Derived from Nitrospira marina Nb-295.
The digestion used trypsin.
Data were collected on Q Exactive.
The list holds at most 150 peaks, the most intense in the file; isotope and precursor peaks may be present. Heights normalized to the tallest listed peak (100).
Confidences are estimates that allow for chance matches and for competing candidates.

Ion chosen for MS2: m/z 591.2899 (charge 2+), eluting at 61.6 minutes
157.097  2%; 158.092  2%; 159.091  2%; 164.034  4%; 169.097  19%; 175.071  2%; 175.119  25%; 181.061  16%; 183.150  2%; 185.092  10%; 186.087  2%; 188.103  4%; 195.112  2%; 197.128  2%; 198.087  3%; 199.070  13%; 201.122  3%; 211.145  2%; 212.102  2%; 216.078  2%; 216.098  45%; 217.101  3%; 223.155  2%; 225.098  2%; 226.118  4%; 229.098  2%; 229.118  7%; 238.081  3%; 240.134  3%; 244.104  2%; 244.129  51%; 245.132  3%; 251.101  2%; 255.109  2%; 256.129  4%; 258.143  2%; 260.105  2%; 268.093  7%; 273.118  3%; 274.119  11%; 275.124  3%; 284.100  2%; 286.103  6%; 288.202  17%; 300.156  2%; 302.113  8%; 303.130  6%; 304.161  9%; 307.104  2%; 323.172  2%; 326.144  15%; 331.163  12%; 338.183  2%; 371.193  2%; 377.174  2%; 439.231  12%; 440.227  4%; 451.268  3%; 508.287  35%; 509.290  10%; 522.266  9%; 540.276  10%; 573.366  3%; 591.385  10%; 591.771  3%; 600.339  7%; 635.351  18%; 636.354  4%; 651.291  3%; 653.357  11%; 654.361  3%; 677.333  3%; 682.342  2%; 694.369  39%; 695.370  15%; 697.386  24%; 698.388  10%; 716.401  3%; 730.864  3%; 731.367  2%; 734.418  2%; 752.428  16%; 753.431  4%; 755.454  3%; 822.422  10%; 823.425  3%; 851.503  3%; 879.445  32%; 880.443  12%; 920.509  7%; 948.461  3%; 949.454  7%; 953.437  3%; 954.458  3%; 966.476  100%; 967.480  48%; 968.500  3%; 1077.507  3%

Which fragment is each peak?
m/z 966.476: y8
m/z 967.480: y8 iso1
m/z 216.098: b2
m/z 694.369: y5
m/z 508.287: y4
m/z 879.445: y7
m/z 175.119: y1
m/z 288.202: y2
m/z 695.370: y5 iso1
m/z 199.070: b2-NH3
m/z 880.443: y7 iso1
m/z 822.422: y6
m/z 509.290: y4 iso1
m/z 949.454: y8-NH3
m/z 303.130: b3
m/z 286.103: b3-NH3
m/z 440.227: y7^2
m/z 188.103: a2
m/z 273.118: internal QSG
m/z 948.461: y8-H2O
m/z 451.268: y3
m/z 217.101: b2 iso1
m/z 1077.507: y9-NH3
m/z 823.425: y6 iso1
m/z 198.087: b2-H2O
m/z 677.333: y5-NH3
m/z 186.087: internal GQ
m/z 255.109: internal QSG-H2O
m/z 159.091: Imm-W
m/z 158.092: y1-NH3

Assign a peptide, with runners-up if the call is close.
SQSGQWGYLR, probability 99%

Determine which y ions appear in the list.
y1, y2, y3, y4, y5, y6, y7 and y8.